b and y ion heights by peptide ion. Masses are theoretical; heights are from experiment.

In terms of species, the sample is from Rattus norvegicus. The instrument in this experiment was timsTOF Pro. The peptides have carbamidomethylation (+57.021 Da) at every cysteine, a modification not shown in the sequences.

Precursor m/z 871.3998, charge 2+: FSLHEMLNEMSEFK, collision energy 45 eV
{294.181, 38} (y(2));
{423.224, 56} (y(3));
{485.251, 78} (b(4));
{510.256, 74} (y(4));
{614.293, 40} (b(5));
{641.296, 58} (y(5));
{745.334, 18} (b(6));
{770.339, 44} (y(6));
{858.418, 64} (b(7));
{884.382, 87} (y(7));
{972.461, 9} (b(8));
{997.466, 100} (y(8));
{1128.506, 63} (y(9));
{1232.544, 34} (b(10));
{1257.549, 59} (y(10));
{1319.576, 38} (b(11))

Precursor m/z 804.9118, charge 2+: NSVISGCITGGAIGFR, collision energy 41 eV
{301.151, 74} (b(3));
{322.187, 40} (y(2));
{379.209, 51} (y(3));
{414.235, 100} (b(4));
{492.293, 63} (y(4));
{501.267, 45} (b(5));
{620.352, 100} (y(6));
{677.373, 75} (y(7));
{718.319, 94} (b(7));
{778.421, 74} (y(8));
{891.505, 44} (y(9));
{1051.535, 55} (y(10));
{1108.557, 56} (y(11));
{1117.531, 33} (b(12));
{1195.589, 35} (y(12));
{1230.615, 58} (b(13));
{1308.673, 11} (y(13));
{1407.741, 32} (y(14))

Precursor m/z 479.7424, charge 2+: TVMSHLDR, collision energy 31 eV
{201.123, 3} (b(2));
{290.146, 7} (y(2));
{332.164, 1} (b(3));
{403.230, 24} (y(3));
{419.196, 5} (b(4));
{540.289, 31} (y(4));
{556.255, 2} (b(5));
{627.321, 100} (y(5));
{669.339, 4} (b(6));
{758.361, 99} (y(6));
{784.366, 3} (b(7));
{857.430, 19} (y(7))

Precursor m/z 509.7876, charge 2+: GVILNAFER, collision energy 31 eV
{270.181, 27} (b(3));
{383.265, 27} (b(4));
{451.230, 22} (y(3));
{522.267, 32} (y(4));
{568.345, 20} (b(6));
{636.310, 39} (y(5));
{749.394, 100} (y(6));
{862.478, 33} (y(7))

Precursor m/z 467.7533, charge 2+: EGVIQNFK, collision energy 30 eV
{408.224, 52} (y(3));
{536.283, 100} (y(4));
{641.325, 84} (b(6));
{649.367, 79} (y(5));
{748.435, 58} (y(6));
{805.457, 70} (y(7))

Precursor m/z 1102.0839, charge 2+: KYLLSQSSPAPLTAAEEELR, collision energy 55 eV
{405.250, 94} (b(3));
{518.334, 14} (b(4));
{546.288, 12} (y(4));
{605.366, 50} (b(5));
{675.331, 83} (y(5));
{733.424, 56} (b(6));
{746.368, 100} (y(6));
{820.456, 48} (b(7));
{907.488, 61} (b(8));
{1075.578, 43} (b(10));
{1128.589, 46} (y(10));
{1296.679, 64} (y(12));
{1470.743, 10} (y(14))

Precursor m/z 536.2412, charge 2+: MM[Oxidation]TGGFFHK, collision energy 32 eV
{284.172, 41} (y(2));
{380.131, 48} (b(3));
{431.240, 48} (y(3));
{578.309, 13} (y(4));
{635.330, 14} (y(5));
{641.242, 30} (b(6));
{692.352, 100} (y(6));
{793.399, 53} (y(7))

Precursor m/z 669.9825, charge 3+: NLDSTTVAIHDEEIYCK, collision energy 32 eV
{307.143, 25} (y(2));
{343.161, 28} (b(3));
{470.207, 42} (y(3));
{547.235, 91} (y(8)++);
{583.291, 35} (y(4));
{603.777, 42} (y(9)++);
{639.295, 52} (y(10)++);
{688.829, 48} (y(11)++);
{712.333, 29} (y(5));
{739.353, 34} (y(12)++);
{789.877, 35} (y(13)++);
{833.393, 46} (y(14)++);
{890.907, 100} (y(15)++);
{956.403, 10} (y(7));
{1093.462, 18} (y(8));
{1167.564, 23} (b(11));
{1206.546, 16} (y(9));
{1277.583, 28} (y(10))

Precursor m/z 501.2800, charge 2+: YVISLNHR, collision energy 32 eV
{263.139, 56} (b(2));
{376.223, 31} (b(3));
{463.255, 33} (b(4));
{539.305, 56} (y(4));
{626.337, 100} (y(5));
{739.421, 47} (y(6));
{838.489, 48} (y(7))

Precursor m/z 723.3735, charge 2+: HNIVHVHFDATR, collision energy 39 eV
{252.109, 100} (b(2));
{464.262, 41} (b(4));
{746.358, 48} (y(6));
{982.485, 32} (y(8));
{1081.554, 32} (y(9));
{1308.681, 24} (y(11))

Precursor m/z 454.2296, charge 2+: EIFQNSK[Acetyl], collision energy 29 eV
{276.155, 70} (y(2));
{390.198, 34} (y(3));
{390.202, 35} (b(3));
{518.257, 100} (y(4));
{518.261, 53} (b(4));
{665.325, 87} (y(5));
{778.409, 12} (y(6))

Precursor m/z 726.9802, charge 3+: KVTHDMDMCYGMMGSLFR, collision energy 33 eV
{322.187, 67} (y(2));
{421.207, 51} (y(7)++);
{466.277, 69} (b(4));
{479.710, 100} (b(8)++);
{559.725, 44} (b(9)++);
{579.325, 96} (y(5));
{611.264, 78} (y(10)++);
{641.257, 88} (b(10)++);
{669.767, 61} (b(11)++);
{710.365, 70} (y(6));
{712.345, 84} (b(6));
{735.288, 55} (b(12)++);
{800.808, 51} (b(13)++);
{827.372, 25} (b(7));
{841.406, 22} (y(7));
{898.427, 20} (y(8));
{958.412, 69} (b(8));
{1061.491, 42} (y(9));
{1118.443, 74} (b(9));
{1221.521, 53} (y(10));
{1338.528, 38} (b(11))

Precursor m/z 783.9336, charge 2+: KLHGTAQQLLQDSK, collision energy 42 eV
{234.145, 47} (y(2));
{349.172, 32} (y(3));
{436.267, 46} (b(4));
{477.230, 38} (y(4));
{537.314, 31} (b(5));
{590.314, 100} (y(5));
{703.398, 24} (y(6));
{977.553, 48} (b(9));
{1030.553, 48} (y(9));
{1090.637, 28} (b(10));
{1188.622, 37} (y(11));
{1218.695, 18} (b(11));
{1420.754, 70} (b(13))